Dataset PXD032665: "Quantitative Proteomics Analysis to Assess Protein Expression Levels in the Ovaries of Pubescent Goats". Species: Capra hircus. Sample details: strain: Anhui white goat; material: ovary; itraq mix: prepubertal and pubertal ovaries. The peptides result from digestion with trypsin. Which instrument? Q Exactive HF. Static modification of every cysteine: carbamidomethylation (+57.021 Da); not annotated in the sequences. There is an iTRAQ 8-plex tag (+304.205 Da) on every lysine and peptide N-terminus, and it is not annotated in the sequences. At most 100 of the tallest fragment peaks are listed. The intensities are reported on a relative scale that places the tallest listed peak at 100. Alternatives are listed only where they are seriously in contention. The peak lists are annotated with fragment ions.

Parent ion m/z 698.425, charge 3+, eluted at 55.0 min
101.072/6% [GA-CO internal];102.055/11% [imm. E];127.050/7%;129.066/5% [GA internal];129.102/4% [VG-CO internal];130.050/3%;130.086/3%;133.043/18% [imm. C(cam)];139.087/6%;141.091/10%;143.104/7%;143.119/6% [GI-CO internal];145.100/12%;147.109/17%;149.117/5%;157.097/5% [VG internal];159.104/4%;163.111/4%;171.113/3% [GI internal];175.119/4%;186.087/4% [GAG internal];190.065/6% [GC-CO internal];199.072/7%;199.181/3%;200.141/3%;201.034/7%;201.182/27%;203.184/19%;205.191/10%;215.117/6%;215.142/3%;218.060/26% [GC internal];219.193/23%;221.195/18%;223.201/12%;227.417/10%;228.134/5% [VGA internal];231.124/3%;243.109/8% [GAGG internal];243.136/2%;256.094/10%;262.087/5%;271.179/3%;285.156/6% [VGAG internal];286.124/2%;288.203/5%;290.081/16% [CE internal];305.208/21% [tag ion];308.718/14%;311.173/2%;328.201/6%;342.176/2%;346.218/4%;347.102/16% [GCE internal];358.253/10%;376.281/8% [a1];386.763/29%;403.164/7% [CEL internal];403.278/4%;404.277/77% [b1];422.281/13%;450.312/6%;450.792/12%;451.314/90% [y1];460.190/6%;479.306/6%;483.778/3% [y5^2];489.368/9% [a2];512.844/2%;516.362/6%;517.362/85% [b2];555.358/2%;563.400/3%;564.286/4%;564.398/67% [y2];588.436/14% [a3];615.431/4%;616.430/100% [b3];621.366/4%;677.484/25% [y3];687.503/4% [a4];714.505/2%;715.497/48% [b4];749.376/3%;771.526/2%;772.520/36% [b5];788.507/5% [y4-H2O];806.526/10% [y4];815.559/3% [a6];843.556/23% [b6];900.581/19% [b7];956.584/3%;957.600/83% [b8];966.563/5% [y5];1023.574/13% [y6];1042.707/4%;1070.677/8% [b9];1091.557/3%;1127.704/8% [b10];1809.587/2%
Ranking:
* VLVVGAGGIGCELLK: firm, 99%
Cleavages seen: 14 of 14
Order not shown by the fragments: none